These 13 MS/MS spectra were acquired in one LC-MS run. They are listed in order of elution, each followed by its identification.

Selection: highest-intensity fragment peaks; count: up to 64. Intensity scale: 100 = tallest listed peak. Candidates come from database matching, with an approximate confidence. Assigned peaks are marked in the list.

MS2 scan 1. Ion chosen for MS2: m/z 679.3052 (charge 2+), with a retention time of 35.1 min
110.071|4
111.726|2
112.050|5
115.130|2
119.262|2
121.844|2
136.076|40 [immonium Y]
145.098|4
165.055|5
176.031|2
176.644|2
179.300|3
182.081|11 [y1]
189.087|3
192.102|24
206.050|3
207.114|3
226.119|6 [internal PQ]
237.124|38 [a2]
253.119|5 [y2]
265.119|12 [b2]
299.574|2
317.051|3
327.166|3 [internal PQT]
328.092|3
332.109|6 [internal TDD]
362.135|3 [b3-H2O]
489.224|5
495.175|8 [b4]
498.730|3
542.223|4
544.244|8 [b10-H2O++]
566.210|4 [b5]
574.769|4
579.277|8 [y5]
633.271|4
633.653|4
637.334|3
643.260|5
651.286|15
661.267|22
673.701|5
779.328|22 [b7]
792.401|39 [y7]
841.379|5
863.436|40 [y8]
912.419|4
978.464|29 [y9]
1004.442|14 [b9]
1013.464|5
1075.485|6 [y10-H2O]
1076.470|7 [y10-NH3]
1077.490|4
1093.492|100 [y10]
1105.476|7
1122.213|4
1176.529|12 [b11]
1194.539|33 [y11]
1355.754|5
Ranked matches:
  YTDDAGRPQTAY (confidence 99%)
Modified residues: none
Intensity explained: 71%
Measured neutral mass: 1356.596 Da
Order not fixed by the main ion series: G6-R7, P8-Q9

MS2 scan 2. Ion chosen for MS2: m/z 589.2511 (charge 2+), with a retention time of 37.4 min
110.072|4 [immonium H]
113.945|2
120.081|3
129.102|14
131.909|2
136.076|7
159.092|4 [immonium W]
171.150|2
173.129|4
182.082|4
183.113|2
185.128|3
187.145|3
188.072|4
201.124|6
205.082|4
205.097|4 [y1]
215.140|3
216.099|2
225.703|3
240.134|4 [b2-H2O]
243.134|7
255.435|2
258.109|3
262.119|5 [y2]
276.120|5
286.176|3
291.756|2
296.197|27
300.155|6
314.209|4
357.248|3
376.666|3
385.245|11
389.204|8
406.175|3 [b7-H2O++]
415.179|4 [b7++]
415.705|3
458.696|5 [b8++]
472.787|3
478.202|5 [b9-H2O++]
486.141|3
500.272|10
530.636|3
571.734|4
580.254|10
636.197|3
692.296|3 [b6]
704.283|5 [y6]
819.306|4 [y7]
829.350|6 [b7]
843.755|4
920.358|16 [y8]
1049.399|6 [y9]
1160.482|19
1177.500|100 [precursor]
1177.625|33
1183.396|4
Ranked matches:
  KETDMSHSGW (confidence 99%)
Modified residues: none
Intensity explained: 41%
Organism: Homo sapiens
Measured neutral mass: 1176.488 Da
Order not fixed by the main ion series: M5-S6

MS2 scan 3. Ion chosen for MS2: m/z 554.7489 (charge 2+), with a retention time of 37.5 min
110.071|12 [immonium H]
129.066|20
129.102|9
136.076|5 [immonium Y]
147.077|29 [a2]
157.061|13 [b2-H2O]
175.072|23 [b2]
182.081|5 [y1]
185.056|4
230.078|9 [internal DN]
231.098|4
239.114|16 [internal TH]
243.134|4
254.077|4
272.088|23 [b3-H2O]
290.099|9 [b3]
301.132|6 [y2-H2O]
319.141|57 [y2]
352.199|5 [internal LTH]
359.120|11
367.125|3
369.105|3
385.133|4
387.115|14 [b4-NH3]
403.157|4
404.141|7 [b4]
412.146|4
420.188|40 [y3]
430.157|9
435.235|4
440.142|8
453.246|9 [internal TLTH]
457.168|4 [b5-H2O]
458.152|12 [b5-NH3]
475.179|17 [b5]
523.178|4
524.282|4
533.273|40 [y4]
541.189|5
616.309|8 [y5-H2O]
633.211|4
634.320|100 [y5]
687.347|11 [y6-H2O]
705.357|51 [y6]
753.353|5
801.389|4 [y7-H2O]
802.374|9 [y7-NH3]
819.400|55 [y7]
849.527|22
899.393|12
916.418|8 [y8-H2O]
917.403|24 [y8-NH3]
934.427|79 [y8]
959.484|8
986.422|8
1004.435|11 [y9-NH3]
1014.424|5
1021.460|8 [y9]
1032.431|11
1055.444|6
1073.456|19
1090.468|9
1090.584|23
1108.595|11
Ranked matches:
  SSDNATLTHY (confidence 99%)
Modified residues: none
Intensity explained: 74%
Organism: Homo sapiens
Measured neutral mass: 1107.483 Da
Order not fixed by the main ion series: none

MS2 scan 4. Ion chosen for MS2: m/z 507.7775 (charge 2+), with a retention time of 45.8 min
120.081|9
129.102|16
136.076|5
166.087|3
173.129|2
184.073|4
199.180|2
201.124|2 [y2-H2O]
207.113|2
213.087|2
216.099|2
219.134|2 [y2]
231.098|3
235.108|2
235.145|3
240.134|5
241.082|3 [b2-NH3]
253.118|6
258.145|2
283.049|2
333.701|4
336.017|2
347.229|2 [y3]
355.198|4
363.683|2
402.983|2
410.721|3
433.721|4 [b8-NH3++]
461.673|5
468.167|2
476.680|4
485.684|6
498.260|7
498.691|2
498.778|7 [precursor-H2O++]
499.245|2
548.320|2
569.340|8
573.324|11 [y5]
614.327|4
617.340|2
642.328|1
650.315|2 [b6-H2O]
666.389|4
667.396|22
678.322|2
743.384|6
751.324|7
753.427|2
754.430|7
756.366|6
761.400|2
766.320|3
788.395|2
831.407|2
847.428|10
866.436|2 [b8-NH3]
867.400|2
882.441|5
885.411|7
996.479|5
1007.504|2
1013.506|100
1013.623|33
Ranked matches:
  QEALPEKSL (confidence 90%)
Modified residues: none
Intensity explained: 9%
Organism: Homo sapiens
Measured neutral mass: 1013.540 Da
Order not fixed by the main ion series: Q1-L4, P5-E6, S8-L9
Apparently also in the isolation window: KENGGKFSF, 2+, precursor 507.26. Ions: y1 166.087, y2 253.118, b2 258.145, b6 614.327, y6 642.328, y7 756.366, y8 885.411

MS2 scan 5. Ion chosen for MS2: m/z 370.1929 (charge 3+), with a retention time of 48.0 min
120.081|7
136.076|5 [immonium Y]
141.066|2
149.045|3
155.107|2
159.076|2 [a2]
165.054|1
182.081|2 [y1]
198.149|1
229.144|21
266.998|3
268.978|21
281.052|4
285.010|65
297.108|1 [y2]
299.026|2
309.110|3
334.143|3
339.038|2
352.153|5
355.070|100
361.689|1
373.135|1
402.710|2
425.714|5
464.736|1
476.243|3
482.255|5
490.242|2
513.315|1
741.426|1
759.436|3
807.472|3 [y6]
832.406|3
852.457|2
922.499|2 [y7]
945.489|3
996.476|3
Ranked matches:
  GEDIRKLDY (confidence 90%)
Modified residues: none
Intensity explained: 5%
Organism: Homo sapiens
Measured neutral mass: 1107.557 Da
Order not fixed by the main ion series: G1-E2, I4-L7

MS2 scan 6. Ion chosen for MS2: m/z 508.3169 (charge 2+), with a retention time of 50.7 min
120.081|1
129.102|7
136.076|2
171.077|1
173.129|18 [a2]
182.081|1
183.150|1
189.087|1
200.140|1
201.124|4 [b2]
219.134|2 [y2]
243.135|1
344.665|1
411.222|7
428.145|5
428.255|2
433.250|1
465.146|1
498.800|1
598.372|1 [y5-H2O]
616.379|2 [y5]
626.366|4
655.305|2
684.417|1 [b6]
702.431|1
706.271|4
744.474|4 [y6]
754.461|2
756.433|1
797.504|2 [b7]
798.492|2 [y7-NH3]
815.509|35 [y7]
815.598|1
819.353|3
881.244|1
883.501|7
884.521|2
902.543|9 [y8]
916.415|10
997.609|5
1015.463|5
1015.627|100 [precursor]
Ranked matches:
  LSAKQRLSL (confidence 95%)
Modified residues: none
Intensity explained: 68%
Organism: Homo sapiens
Measured neutral mass: 1014.619 Da
Order not fixed by the main ion series: Q5-R6, S8-L9

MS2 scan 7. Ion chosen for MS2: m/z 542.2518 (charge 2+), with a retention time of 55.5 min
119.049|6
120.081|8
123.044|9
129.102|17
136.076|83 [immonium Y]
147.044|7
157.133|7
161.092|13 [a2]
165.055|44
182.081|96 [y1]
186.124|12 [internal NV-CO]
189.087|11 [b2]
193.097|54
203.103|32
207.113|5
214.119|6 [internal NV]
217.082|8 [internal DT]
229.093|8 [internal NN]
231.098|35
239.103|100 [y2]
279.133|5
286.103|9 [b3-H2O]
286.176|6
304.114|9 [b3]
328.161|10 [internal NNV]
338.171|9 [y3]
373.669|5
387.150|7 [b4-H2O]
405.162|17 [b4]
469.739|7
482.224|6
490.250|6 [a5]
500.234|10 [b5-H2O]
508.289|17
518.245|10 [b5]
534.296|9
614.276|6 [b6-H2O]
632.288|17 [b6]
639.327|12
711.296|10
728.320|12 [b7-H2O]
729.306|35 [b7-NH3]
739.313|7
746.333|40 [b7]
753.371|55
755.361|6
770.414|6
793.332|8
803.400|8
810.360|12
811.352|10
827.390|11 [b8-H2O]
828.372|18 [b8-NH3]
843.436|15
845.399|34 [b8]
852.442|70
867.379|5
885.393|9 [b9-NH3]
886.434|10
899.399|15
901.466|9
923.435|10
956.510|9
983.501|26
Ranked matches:
  TSDTLNNVGY (confidence 99%)
Modified residues: none
Intensity explained: 51%
Organism: Homo sapiens
Measured neutral mass: 1082.489 Da
Order not fixed by the main ion series: T1-S2
Apparently also in the isolation window: TEVNMARVY, 2+, precursor 541.77. Ions: b2 231.098, y4 508.289, y5 639.327, y6 753.371, y7 852.442

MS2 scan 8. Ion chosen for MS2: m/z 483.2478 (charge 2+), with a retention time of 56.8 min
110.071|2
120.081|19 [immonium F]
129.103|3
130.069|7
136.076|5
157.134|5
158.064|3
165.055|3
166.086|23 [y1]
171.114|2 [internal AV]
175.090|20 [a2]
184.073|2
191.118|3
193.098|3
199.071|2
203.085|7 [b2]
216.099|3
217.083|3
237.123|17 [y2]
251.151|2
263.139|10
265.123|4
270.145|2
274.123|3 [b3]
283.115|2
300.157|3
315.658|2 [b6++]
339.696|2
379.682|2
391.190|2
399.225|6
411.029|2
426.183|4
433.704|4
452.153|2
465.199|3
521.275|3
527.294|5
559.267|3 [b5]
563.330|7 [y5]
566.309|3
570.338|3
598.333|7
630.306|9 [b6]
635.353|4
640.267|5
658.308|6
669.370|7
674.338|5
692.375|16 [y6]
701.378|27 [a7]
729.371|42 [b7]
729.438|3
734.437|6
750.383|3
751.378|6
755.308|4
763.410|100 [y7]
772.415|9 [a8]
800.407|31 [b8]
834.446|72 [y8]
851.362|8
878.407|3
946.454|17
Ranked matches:
  MAAERAVAF (confidence 99%)
Modified residues: none
Intensity explained: 68%
Organism: Homo sapiens
Measured neutral mass: 964.481 Da
Order not fixed by the main ion series: none

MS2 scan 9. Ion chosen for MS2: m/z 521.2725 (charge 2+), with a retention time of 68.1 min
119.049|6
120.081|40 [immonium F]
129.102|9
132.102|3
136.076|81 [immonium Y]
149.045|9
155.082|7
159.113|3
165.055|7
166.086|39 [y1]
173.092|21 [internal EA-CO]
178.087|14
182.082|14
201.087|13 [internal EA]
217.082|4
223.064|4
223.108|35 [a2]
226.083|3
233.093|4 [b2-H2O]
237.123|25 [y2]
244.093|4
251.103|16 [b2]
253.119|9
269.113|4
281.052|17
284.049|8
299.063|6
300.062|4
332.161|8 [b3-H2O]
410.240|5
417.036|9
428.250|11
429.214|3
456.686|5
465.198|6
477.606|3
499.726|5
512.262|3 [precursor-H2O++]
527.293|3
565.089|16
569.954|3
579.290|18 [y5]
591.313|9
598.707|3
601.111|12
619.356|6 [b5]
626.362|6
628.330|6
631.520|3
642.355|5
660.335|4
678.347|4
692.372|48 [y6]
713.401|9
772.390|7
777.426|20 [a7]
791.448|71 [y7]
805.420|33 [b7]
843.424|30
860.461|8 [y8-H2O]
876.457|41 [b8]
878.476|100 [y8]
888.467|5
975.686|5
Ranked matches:
  YSVIRGEAF (confidence 99%)
Modified residues: none
Intensity explained: 67%
Measured neutral mass: 1040.530 Da
Order not fixed by the main ion series: G6-E7

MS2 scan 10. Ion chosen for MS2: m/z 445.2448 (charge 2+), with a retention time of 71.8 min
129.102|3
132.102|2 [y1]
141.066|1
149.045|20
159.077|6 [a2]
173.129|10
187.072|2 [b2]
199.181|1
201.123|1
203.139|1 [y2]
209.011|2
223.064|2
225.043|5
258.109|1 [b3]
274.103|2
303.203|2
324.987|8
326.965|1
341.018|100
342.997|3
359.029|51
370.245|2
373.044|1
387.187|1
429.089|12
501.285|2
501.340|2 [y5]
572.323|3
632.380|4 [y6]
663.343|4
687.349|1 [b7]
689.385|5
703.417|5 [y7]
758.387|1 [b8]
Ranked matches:
  DAAMKGLAL (confidence 90%)
Modified residues: none
Intensity explained: 10%
Organism: Homo sapiens
Measured neutral mass: 888.475 Da
Order not fixed by the main ion series: D1-A2, K5-L7

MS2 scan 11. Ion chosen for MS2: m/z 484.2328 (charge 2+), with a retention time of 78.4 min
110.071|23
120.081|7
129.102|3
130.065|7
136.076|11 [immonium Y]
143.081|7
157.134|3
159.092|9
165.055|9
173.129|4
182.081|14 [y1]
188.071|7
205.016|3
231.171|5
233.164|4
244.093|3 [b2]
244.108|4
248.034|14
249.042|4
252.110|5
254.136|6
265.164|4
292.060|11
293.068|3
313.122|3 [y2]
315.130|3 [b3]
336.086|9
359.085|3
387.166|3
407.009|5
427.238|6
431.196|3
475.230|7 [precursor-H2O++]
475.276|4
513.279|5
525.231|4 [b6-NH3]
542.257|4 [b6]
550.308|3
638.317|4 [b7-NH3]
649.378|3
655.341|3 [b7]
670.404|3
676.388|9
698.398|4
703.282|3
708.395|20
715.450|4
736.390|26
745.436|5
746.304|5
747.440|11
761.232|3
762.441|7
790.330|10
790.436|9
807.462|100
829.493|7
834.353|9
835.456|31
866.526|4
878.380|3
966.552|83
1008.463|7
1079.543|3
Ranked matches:
  NEAVGALMY (confidence 90%)
Modified residues: none
Intensity explained: 9%
Organism: Homo sapiens
Measured neutral mass: 966.451 Da
Order not fixed by the main ion series: N1-E2, V4-A6

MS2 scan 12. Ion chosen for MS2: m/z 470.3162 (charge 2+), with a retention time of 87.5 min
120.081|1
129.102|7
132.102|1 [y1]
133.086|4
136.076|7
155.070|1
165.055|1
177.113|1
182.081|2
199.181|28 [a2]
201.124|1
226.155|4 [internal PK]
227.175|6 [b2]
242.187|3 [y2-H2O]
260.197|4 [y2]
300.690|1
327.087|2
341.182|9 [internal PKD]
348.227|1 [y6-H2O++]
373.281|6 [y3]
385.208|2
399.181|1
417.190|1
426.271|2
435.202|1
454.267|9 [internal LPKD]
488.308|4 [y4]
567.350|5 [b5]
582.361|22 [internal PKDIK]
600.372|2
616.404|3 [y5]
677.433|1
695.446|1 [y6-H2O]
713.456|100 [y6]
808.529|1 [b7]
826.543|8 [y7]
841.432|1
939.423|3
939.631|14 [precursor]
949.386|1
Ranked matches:
  LLPKDIKL (confidence 99%)
Modified residues: none
Intensity explained: 83%
Organism: Homo sapiens
Measured neutral mass: 938.618 Da
Order not fixed by the main ion series: none

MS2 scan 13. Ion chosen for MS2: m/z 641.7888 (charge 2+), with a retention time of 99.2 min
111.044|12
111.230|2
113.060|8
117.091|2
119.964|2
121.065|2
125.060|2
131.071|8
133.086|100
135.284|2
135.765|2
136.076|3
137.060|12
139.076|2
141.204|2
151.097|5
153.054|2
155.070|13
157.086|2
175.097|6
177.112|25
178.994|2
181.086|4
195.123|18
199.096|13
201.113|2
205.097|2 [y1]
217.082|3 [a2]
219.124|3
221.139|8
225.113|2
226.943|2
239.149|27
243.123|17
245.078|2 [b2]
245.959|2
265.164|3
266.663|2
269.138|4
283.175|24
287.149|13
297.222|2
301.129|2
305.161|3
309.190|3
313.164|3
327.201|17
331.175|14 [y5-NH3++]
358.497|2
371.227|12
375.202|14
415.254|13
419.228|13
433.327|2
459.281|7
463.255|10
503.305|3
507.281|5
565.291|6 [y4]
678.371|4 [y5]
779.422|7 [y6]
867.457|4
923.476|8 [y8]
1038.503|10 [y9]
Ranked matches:
  DEDGSTLFRGW (confidence 90%)
Modified residues: none
Intensity explained: 11%
Organism: Homo sapiens
Measured neutral mass: 1281.563 Da
Order not fixed by the main ion series: D1-E2, G4-S5, F8-G10

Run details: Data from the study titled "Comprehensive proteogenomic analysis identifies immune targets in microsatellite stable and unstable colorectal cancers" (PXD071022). The biological material was derived from Homo sapiens. Conditions of this sample: material: primary tumor tissue (colon); clinical group: colorectal signet ring cell carcinoma; extract: HLA class I peptides (W6/32 immunoprecipitation). A protease was not used on the sample before the peptides were measured. Spectrometer: Orbitrap Ascend.